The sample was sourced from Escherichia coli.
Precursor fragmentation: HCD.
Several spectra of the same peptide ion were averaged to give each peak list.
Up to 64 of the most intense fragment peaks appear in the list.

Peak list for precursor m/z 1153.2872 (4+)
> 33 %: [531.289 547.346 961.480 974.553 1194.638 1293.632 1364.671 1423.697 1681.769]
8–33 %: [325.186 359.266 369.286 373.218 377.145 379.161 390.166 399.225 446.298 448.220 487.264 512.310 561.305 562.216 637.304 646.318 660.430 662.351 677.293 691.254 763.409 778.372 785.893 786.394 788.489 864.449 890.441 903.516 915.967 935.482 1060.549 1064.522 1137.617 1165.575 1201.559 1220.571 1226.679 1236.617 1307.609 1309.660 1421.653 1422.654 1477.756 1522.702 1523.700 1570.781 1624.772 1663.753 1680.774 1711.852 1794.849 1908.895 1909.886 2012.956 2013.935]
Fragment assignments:
* 379.161 = int NYT
* 390.166 = int PYE
* 448.220 = y3
* 561.305 = y4
* 562.216 = int PYEGD
* 662.351 = y5
* 691.254 = int PYEGDE
* 763.409 = y6
* 864.449 = y7
* 935.482 = y8
* 1064.522 = y9
* 1165.575 = y10
* 1201.559 = y22²⁺
* 1236.617 = y11
* 1293.632 = y12
* 1364.671 = y13
* 1477.756 = y14
* 1711.852 = y16
* 2012.956 = y19
* 2013.935 = y19 iso1
Proposed peptide: GDWQN[Deamidated]EVNVRDFIQKNYTPYEGDESFLAGATEATTTLWDK - very low or GDWQNEVN[Deamidated]VRDFIQKNYTPYEGDESFLAGATEATTTLWDK - very low or GDWQNEVNVRDFIQKN[Deamidated]YTPYEGDESFLAGATEATTTLWDK - very low
The peaks do not settle the modification site.